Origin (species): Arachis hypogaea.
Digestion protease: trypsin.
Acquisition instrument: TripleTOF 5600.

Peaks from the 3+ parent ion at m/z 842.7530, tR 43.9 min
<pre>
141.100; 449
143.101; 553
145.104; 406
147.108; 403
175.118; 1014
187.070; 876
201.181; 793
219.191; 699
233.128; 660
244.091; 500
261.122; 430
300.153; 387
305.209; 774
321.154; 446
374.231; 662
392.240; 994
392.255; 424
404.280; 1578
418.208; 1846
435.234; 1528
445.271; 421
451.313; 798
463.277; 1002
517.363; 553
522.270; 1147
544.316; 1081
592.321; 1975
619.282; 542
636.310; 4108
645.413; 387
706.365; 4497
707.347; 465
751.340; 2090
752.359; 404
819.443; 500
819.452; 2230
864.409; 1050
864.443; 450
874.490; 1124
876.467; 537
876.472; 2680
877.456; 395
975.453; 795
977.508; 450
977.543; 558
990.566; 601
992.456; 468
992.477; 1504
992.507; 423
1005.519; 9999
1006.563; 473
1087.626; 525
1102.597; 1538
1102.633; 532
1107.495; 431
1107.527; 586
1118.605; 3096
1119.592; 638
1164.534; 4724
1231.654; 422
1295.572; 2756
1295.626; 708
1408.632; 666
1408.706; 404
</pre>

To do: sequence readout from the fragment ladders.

From precursor m/z 842.7530 and charge 3+, the neutral mass comes to 2525.237 Da.

From the C-terminus, the y series, with water plus one proton (19.018) as its origin:
y1 175.118: +156.100 = R
y3 435.234: +260.116 = a mass that would fit L/I + M(+15.99), or P + Y
y4 522.270: +87.036 = S
y5 636.310: +114.040 = N
y6 751.340: +115.030 = D
y7 864.409: +113.069 = L/I
y8 992.477: +128.068 = Q
y9 1107.495: +115.018 = D
y10 1164.534: +57.039 = G
y11 1295.572: +131.038 = M
From: last y ion; to: whole peptide (MH+); difference: 1230.67 = a gap (residues unknown)

From a start of one proton (1.007), the b ions read from the N-terminal end:
b1 392.240: +391.233 = S with the terminal +304.21
b2 463.277: +71.037 = A
b3 592.321: +129.044 = E
b4 706.365: +114.044 = N
b5 819.452: +113.087 = L/I
b6 876.472: +57.020 = G
b7 1005.519: +129.047 = E
b8 1118.605: +113.086 = L/I

Given the precursor mass, the b ion at 1118.605 and the y ion at 1295.572 break bonds that are 113.07 apart: L/I

Result: (+304.21)-SAENLGELLMGDQLDNS[260.116 Da]R, incomplete where a mass is shown. Each L may be isoleucine.

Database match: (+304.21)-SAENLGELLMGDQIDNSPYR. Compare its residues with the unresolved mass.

Gap 260.116 -> PY (260.116)
Total: 2525.237 Da calculated, 2525.237 Da from the precursor.

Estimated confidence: highly likely
Other contenders: (+304.21)-SAENIGELLMGDQIDNSPYR [less likely]
Marked peaks under the best match: b7 at 1005.52 | y10 at 1164.53 | b4 at 706.37 | y5 at 636.31 | b8 at 1118.61 | y11 at 1295.57 | b6 at 876.47 | b5 at 819.45 | y6 at 751.34 | b3 at 592.32 | y3-17 at 418.21 | y3 at 435.23 | y8 at 992.48 | y4 at 522.27 | y7 at 864.41 | y1 at 175.12 | b2 at 463.28 | b1 at 392.24 | int. GE at 187.07 | y8-17 at 975.45 | y12 at 1408.63 | int. PY-28 at 233.13 | y5-17 at 619.28 | int. EN at 244.09 | y2-17 at 321.15 | y9 at 1107.50 | int. PY at 261.12 | b2-18 at 445.27 | y13-18^2+ at 752.36 | int. LGE at 300.15